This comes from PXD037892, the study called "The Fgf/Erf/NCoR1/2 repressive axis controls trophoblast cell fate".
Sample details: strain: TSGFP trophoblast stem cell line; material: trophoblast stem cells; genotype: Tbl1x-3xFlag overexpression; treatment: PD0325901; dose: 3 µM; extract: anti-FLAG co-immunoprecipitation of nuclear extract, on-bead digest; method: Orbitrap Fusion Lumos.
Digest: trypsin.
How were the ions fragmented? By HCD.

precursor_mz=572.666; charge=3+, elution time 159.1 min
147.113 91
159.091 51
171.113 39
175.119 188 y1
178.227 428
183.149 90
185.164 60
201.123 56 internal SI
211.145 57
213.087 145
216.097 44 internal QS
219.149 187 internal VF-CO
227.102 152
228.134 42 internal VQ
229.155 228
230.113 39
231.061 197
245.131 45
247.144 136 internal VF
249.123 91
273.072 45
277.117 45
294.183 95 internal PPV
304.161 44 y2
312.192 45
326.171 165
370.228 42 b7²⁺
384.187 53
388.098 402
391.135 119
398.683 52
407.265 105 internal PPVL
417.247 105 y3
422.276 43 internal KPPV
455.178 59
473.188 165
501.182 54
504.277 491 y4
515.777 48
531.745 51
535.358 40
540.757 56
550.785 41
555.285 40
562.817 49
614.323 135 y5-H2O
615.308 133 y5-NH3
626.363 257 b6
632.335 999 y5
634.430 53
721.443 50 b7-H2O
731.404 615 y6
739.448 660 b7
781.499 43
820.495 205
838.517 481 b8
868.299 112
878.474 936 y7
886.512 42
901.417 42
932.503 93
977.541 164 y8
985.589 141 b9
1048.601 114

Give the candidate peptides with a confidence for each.
GFKPPVLVFVQSIER
Match confidence: 99%

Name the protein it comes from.
Probable ATP-dependent RNA helicase DDX52 (Ddx52, Q8K301), residues 411 to 425.

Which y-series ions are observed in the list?
y1, y2, y3, y4, y5, y6, y7 and y8.

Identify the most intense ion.
Ion: y5. m/z: 632.335. Corresponds to the last 5 residues (QSIER), charge 1+.

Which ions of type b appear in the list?
b6, b7, b8 and b9.